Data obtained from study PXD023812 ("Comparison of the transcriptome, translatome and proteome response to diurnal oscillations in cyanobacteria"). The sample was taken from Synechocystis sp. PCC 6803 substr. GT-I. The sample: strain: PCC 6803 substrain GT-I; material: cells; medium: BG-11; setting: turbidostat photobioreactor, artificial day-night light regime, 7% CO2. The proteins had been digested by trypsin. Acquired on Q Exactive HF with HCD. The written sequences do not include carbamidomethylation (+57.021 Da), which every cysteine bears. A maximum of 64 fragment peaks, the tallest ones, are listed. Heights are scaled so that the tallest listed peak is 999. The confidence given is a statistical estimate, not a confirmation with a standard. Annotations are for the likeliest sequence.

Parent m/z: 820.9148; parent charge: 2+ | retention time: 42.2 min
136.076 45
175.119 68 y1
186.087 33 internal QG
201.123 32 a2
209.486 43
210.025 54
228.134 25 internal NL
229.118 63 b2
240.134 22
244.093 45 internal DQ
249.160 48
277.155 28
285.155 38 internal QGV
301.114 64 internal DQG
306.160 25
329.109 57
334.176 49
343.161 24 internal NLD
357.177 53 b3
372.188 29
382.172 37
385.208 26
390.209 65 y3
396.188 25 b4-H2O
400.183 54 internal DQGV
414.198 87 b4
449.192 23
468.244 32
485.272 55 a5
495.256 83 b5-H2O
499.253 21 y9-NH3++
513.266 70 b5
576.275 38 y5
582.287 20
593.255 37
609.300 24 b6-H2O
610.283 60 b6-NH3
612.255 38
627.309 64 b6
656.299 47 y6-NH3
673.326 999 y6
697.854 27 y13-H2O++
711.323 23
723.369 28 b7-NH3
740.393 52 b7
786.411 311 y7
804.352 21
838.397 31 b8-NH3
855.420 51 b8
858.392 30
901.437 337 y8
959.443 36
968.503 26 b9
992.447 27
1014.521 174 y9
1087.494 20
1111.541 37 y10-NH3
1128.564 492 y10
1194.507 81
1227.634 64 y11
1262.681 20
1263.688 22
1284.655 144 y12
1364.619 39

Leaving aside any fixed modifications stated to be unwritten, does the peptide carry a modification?
None to report.

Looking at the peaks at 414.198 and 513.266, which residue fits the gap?
A gap of 99.068 fits valine (V), residue mass 99.068.

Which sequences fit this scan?
1) LDQGVNLDIPGETNR [99%]

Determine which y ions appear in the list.
y1, y3, y5, y6, y7, y8, y9, y10, y11 and y12.

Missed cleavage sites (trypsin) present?
None were missed.